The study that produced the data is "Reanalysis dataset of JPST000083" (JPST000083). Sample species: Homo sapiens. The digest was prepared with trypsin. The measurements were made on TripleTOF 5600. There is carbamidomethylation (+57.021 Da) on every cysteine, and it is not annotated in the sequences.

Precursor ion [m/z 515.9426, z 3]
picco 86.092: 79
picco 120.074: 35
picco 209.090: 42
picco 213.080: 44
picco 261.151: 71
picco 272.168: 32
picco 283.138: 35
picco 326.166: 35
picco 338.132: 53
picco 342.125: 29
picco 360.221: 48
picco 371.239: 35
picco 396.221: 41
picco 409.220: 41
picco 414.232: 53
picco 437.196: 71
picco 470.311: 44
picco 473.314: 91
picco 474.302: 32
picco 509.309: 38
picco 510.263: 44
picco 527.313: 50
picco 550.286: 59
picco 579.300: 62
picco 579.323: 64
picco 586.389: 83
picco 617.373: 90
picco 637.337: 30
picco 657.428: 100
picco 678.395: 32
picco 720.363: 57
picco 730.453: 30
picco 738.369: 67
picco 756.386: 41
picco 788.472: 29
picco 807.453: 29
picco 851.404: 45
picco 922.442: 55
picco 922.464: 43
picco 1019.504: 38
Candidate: QATLIPDEVFDAVK, 90%
Monoisotopic mass: 1544.8086 Da
Mass error: -1.7 ppm
Intensity explained: 25%
Backbone bonds with an ion: 5 of 13
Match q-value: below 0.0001
Protein match: Leucine-rich repeat-containing protein 40 (LRRC40, Q9H9A6)
Position in protein: 410-423
Protein's organism: Homo sapiens
Order not shown by the fragments: Q1-L4, D7-E8, F10-K14
Interpreted peaks:
picco 86.092: 79 "unassigned"
picco 120.074: 35 "unassigned"
picco 209.090: 42 "unassigned"
picco 213.080: 44 "unassigned"
picco 261.151: 71 "unassigned"
picco 272.168: 32 "unassigned"
picco 283.138: 35 "b3-H2O"
picco 326.166: 35 "unassigned"
picco 338.132: 53 "unassigned"
picco 342.125: 29 "unassigned"
picco 360.221: 48 "unassigned"
picco 371.239: 35 "unassigned"
picco 396.221: 41 "b4-H2O"
picco 409.220: 41 "unassigned"
picco 414.232: 53 "b4"
picco 437.196: 71 "unassigned"
picco 470.311: 44 "unassigned"
picco 473.314: 91 "unassigned"
picco 474.302: 32 "unassigned"
picco 509.309: 38 "b5-H2O"
picco 510.263: 44 "y9^2"
picco 527.313: 50 "b5"
picco 550.286: 59 "unassigned"
picco 579.300: 62 "unassigned"
picco 579.323: 64 "y5"
picco 586.389: 83 "unassigned"
picco 617.373: 90 "unassigned"
picco 637.337: 30 "unassigned"
picco 657.428: 100 "unassigned"
picco 678.395: 32 "y6"
picco 720.363: 57 "unassigned"
picco 730.453: 30 "unassigned"
picco 738.369: 67 "unassigned"
picco 756.386: 41 "unassigned"
picco 788.472: 29 "unassigned"
picco 807.453: 29 "unassigned"
picco 851.404: 45 "b8-NH3"
picco 922.442: 55 "y8"
picco 922.464: 43 "unassigned"
picco 1019.504: 38 "y9"